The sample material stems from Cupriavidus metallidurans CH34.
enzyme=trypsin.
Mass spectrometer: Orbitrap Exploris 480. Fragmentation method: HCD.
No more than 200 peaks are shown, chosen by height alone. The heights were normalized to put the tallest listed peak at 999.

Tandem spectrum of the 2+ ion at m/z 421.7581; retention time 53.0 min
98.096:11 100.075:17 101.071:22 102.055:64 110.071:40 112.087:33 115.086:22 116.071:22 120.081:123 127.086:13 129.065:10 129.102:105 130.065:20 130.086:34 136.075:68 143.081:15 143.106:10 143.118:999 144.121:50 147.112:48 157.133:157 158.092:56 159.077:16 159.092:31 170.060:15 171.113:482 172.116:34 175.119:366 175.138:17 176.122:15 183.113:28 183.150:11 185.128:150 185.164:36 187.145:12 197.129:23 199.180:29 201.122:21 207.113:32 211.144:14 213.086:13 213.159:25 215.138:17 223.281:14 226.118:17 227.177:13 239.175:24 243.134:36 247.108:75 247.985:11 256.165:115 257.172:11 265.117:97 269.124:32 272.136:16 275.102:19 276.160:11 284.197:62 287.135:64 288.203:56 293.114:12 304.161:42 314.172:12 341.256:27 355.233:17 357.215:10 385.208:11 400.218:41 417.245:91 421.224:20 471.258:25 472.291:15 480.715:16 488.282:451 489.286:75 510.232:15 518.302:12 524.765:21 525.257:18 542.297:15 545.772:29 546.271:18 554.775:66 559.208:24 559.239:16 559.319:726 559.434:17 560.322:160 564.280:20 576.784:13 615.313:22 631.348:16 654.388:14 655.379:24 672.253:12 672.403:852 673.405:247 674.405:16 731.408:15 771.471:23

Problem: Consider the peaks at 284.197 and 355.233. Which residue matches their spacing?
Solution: The residue mass of alanine (A) is 71.037, which matches the gap of 71.036.

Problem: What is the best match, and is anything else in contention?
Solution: AVLAALER
Probability correct: 0.99

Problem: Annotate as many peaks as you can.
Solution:
175.119	y1
304.161	y2
417.245	y3
488.282	y4
559.319	y5
672.403	y6
771.471	y7
171.113	b2
284.197	b3
355.233	b4
158.092	y1-NH3
287.135	y2-NH3
400.218	y3-NH3
471.258	y4-NH3
542.297	y5-NH3
654.388	y6-H2O
655.379	y6-NH3
143.118	a2
115.086	internal AA-CO
143.081	internal AA
157.133	internal LA-CO
185.128	internal LA
185.164	internal VL-CO
213.159	internal VL
215.138	internal LE-CO
243.134	internal LE
256.165	internal LAA
314.172	internal ALE
385.208	internal AALE
102.055	imm E
112.087	imm R-NH3
144.121	a2 M+1
172.116	b2 M+1
176.122	y1 M+1
489.286	y4 M+1
560.322	y5 M+1
673.405	y6 M+1
674.405	y6 M+2

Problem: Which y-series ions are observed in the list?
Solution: y1, y2, y3, y4, y5, y6 and y7.

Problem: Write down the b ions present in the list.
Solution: b2, b3 and b4.

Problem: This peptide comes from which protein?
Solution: Malonyl-[acyl-carrier protein] O-methyltransferase (bioC, Q1LRT1), residues 243 to 250.